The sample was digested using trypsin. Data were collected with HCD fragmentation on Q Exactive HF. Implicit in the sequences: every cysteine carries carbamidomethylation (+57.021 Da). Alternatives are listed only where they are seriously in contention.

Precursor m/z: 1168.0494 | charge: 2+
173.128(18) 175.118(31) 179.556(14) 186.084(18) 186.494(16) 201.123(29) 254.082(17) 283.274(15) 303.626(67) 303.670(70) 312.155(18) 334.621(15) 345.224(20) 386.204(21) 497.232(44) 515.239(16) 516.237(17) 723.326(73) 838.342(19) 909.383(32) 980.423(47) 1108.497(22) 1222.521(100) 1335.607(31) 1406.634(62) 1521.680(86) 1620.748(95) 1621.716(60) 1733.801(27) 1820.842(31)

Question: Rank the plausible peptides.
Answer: ESLNASIVDAINQAADCW(+31.99)GIR, high, 90%

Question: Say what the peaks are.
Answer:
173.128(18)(SL-CO internal) 175.118(31)(y1) 179.556(14)(n/a) 186.084(18)(n/a) 186.494(16)(n/a) 201.123(29)(SL internal) 254.082(17)(n/a) 283.274(15)(n/a) 303.626(67)(n/a) 303.670(70)(n/a) 312.155(18)(b3-H2O) 334.621(15)(n/a) 345.224(20)(y3) 386.204(21)(SLNA internal) 497.232(44)(b5-H2O) 515.239(16)(b5) 516.237(17)(n/a) 723.326(73)(y5) 838.342(19)(y6) 909.383(32)(y7) 980.423(47)(y8) 1108.497(22)(y9) 1222.521(100)(y10) 1335.607(31)(y11) 1406.634(62)(y12) 1521.680(86)(y13) 1620.748(95)(y14) 1621.716(60)(n/a) 1733.801(27)(y15) 1820.842(31)(y16)

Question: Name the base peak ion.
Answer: At m/z 1222.521 the ion is y10, which denotes the last 10 residues (NQAADCWGIR), charge 1+.

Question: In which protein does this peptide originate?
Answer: Stomatin-like protein 2, mitochondrial (STOML2, Q9UJZ1, Homo sapiens), residues 151 to 171.

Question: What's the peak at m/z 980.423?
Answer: The m/z 980.423 peak is y8, meaning the last 8 residues (AADCWGIR), charge 1+.

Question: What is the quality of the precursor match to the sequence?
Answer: Error in ppm: -2.9 (calculated m/z 1168.0528).